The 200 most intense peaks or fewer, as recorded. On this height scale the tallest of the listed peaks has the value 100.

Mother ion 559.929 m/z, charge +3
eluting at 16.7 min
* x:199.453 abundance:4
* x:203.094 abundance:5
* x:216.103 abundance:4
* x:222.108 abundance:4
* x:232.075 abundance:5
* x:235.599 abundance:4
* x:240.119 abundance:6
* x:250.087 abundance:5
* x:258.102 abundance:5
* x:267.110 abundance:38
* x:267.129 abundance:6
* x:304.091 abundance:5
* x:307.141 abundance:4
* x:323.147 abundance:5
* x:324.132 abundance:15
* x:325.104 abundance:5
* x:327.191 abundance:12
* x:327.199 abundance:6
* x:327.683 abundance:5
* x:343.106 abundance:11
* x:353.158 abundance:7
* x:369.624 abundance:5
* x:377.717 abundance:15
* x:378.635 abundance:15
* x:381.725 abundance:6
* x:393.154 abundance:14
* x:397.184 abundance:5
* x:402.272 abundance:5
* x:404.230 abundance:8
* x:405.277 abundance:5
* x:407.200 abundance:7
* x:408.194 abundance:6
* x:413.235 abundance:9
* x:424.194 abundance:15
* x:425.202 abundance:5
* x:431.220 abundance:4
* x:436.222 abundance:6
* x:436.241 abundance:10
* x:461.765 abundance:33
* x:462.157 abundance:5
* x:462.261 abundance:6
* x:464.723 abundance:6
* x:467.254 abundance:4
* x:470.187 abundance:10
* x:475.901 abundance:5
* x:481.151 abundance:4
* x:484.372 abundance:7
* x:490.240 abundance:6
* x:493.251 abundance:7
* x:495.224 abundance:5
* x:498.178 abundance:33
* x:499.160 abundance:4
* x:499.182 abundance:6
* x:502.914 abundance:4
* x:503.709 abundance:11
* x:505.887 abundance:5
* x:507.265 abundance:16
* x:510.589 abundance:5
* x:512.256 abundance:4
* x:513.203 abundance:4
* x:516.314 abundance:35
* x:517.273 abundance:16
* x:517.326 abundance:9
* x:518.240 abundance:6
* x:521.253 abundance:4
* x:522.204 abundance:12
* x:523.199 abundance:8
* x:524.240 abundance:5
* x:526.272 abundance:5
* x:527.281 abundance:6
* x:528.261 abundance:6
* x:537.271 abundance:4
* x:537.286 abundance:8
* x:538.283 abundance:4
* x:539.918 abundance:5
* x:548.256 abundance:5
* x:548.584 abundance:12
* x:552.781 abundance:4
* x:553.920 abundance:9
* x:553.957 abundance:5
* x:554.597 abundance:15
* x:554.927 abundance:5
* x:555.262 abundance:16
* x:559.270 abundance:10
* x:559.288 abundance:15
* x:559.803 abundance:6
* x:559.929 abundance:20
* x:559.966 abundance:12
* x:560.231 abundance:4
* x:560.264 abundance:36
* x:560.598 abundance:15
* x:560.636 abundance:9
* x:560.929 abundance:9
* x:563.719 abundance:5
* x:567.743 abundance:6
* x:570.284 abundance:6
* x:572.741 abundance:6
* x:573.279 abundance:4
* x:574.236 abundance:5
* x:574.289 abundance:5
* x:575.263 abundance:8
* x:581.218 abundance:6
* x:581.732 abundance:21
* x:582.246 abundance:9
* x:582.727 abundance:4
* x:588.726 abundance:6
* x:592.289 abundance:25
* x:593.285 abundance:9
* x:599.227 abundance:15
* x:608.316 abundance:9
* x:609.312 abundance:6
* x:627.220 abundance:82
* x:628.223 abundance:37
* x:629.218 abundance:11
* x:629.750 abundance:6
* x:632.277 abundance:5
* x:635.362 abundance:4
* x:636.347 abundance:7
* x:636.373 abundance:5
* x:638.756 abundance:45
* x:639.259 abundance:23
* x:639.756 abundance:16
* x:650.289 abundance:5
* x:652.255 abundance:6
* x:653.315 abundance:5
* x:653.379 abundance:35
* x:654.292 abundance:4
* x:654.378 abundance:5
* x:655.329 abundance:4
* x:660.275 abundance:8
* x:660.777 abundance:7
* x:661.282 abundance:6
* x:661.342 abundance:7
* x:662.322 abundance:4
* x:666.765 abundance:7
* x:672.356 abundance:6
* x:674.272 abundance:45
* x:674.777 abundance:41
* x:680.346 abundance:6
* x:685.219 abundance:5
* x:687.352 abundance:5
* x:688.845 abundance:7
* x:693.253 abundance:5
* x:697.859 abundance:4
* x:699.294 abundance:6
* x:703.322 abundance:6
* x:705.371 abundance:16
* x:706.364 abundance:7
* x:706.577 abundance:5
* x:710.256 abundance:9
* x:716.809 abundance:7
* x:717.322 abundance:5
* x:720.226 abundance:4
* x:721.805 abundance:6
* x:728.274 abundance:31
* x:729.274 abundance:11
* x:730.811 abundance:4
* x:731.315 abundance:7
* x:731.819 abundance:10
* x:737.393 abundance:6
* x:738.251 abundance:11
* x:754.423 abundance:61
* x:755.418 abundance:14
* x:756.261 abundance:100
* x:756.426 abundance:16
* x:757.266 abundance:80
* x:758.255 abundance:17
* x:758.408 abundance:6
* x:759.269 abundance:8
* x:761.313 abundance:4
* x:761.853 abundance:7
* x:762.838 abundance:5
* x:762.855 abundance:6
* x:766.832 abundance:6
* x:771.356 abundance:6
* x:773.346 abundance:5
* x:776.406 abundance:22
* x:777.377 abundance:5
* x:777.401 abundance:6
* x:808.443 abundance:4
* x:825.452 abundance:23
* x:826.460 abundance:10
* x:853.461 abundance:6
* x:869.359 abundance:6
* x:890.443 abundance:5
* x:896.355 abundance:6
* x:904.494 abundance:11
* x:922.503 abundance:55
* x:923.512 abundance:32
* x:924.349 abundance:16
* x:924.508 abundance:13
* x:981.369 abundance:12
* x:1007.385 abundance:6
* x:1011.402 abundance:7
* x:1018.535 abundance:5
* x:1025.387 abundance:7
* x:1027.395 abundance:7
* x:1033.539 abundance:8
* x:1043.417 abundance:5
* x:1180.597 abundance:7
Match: HEGC[+71.0371]EEPATHNALAK
Conf.: secure, 99%
Mods: propionamide on C4 | Formula: C69H108N22O25S | Theoretical neutral mass: 1676.7577 Da | Explained intensity: 57% | Measured neutral mass: 1676.765 Da | Termini: one end was not made by the enzyme
Assigned peaks: 756.261: b6, 627.220: b5, 757.266: b6 isotope, 754.423: y7, 922.503: y9, 638.756: b11^2, 674.272: b12^2, 674.777: b12^2 isotope, 267.110: b2, 628.223: b5 isotope, 560.264: parent^3 isotope, 516.314: y5, 653.379: y6, 461.765: y9^2, 498.178: b4, 923.512: y9 isotope, 592.289: int(PATHNA), 825.452: y8, 639.259: b11^2 isotope, 581.732: b10^2, 559.929: parent^3, 924.349: b8, 639.756: b11^2 2nd isotope, 517.273: y10-18^2, 599.227: a5, 424.194: int(ATHN), 378.635: b6^2, 560.598: parent^3 2nd isotope, 324.132: b3, 377.717: y7^2, 924.508: y9 2nd isotope, 327.191: y6^2, 738.251: b6-18, 904.494: y9-18, 826.460: y8 isotope, 731.819: b13^2 2nd isotope, 560.929: parent^3 3rd isotope, 413.235: y8^2, 553.920: parent-18^3, 1033.539: y10-18, 404.230: y8-18^2, 731.315: b13^2 isotope, 1025.387: b9, 353.158: int(THN), 1180.597: y11, 761.853: y14-18^2, 636.347: y6-17, 499.182: b4 isotope, 1007.385: b9-18, 896.355: a8, 721.805: b13-18^2, 737.393: y7-17, 629.750: b11-18^2, 654.378: y6 isotope, 369.624: b6-18^2, 402.272: y4, 323.147: int(HNA), 232.075: int(GC[+71.0371]), 526.272: y10^2, 513.203: b9^2, 808.443: y8-17, 730.811: b13^2

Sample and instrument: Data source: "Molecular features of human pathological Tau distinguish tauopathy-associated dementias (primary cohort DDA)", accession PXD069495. Sample from Homo sapiens. Sample conditions: material: cerebral cortex; clinical group: Alzheimer disease; extract: sarkosyl-insoluble fraction. The digest was prepared with trypsin. Instrument for these spectra: timsTOF Pro.